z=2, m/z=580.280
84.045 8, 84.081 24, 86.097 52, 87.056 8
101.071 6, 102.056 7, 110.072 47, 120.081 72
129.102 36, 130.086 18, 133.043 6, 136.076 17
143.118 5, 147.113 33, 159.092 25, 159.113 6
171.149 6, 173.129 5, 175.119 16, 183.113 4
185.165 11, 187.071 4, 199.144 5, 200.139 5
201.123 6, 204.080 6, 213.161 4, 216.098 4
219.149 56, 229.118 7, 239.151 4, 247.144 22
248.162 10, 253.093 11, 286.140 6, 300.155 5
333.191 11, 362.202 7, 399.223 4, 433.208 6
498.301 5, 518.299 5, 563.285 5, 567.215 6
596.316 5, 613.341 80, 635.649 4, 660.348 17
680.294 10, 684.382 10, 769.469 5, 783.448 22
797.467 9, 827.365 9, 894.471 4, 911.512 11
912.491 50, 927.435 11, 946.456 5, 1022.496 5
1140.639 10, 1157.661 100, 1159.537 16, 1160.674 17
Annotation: 147.113 (y1), 333.191 (y2), 1022.496 (y8), 253.093 (b2), 567.215 (b5), 680.294 (b6), 827.365 (b7), 129.102 (y1-H2O), 130.086 (y1-NH3), 84.045 (immonium E-H2O), 84.081 (immonium K-NH3), 86.097 (immonium L/I), 87.056 (immonium N), 102.056 (immonium E), 110.072 (immonium H), 120.081 (immonium F), 159.092 (immonium W)
Matches:
1) HDNAELFWK, favoured

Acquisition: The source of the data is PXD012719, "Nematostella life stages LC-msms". Sample origin: Nematostella vectensis. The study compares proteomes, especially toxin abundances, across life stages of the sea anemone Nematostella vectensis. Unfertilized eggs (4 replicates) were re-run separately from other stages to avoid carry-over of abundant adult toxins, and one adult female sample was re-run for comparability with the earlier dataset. The digest was prepared with trypsin. The instrument was Q Exactive. Fragments with a clear isotope pattern were recalculated as singly charged ions.